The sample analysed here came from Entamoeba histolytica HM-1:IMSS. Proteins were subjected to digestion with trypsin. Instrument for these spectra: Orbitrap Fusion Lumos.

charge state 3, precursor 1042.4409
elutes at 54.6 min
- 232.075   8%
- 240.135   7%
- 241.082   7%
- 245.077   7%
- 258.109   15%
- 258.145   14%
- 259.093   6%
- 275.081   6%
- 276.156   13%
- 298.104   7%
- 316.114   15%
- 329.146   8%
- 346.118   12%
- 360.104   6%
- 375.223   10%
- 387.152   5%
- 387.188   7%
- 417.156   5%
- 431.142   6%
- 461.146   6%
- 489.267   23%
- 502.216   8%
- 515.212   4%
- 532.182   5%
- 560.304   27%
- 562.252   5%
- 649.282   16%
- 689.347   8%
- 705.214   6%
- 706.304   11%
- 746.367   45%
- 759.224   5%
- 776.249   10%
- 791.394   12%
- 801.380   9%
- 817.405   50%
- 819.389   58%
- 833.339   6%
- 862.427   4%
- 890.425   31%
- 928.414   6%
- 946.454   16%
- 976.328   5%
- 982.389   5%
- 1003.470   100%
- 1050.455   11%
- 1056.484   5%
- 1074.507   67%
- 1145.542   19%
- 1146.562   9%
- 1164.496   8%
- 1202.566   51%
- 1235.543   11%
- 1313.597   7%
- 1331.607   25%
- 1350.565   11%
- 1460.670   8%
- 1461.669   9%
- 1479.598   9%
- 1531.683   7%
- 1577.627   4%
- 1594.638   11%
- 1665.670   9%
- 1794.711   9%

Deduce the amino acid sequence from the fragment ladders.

At charge 3+, a precursor m/z of 1042.4409 gives a neutral mass of 3124.301 Da.

y series, read from the C-terminus, starting from water plus a proton (19.018):
y2 276.156: +257.138 = maybe E + K, or R + T; order not shown
y3 375.223: +99.067 = V
y4 489.267: +114.044 = N
y5 560.304: +71.037 = A
y6 689.347: +129.043 = E
y7 746.367: +57.020 = G
y8 817.405: +71.038 = A
y9 946.454: +129.049 = E
y10 1003.470: +57.016 = G
y11 1074.507: +71.037 = A
y12 1145.542: +71.035 = A
y13 1202.566: +57.024 = G
y14 1331.607: +129.041 = E
y16 1531.683: +200.076 = maybe A + E; order not shown
Step from the last y ion to MH+: 1593.63 = residues left unassigned

b series from the N-terminal end, starting value H+ (1.007):
b2 258.145: +257.138 = maybe E + K, or R + T; order not shown
b3 387.188: +129.043 = E
b4 502.216: +115.028 = D
b5 649.282: +147.066 = F
b6 706.304: +57.022 = G
b7 819.389: +113.085 = L/I
b8 890.425: +71.036 = A
b9 1050.455: +160.030 = C(+57.02)
b10 1164.496: +114.041 = N
b11 1235.543: +71.047 = A
b12 1350.565: +115.022 = D
b13 1479.598: +129.033 = E
b14 1594.638: +115.040 = D
b15 1665.670: +71.032 = A
b16 1794.711: +129.041 = E

Partial sequence: <257.138>EDFGLAC(+57.02)NADEDAEEGAAGEAGEANV<257.138>. Mass does not tell L from I, so L stands for either.

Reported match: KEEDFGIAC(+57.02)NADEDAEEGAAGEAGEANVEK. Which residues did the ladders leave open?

257.138: KE, 257.138 by calculation
257.138: EK, 257.138 by calculation
Total: 3124.305 Da calculated, 3124.301 Da from the precursor.

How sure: 99%
Fragment annotation: y10 at 1003.470, y11 at 1074.507, b7 at 819.389, y13 at 1202.566, y8 at 817.405, y7 at 746.367, b8 at 890.425, y5 at 560.304, y14 at 1331.607, y4 at 489.267, y12 at 1145.542, b5 at 649.282, y9 at 946.454, internal-EGA at 258.109, internal-ADE at 316.114, b2 at 258.145, y2 at 276.156, a7 at 791.394, internal-AC(+57.02)N at 346.118, b6 at 706.304, b9 at 1050.455, b11 at 1235.543, b12 at 1350.565, b14 at 1594.638, y3 at 375.223, b7-H2O at 801.380, b15 at 1665.670, b13 at 1479.598, b16 at 1794.711, y6 at 689.347, b10 at 1164.496, internal-AC(+57.02) at 232.075, b4 at 502.216, internal-EGAA at 329.146, internal-ED at 245.077, internal-EE-H2O at 241.082, y14-H2O at 1313.597, b2-H2O at 240.135, internal-ADE-H2O at 298.104, y16 at 1531.683, b3 at 387.188, internal-DED at 360.104, internal-C(+57.02)NAD at 461.146, internal-ADED at 431.142, internal-C(+57.02)N at 275.081, internal-EE at 259.093, b15^2+ at 833.339, internal-AC(+57.02)NA at 417.156, internal-AEEG at 387.152, a8 at 862.427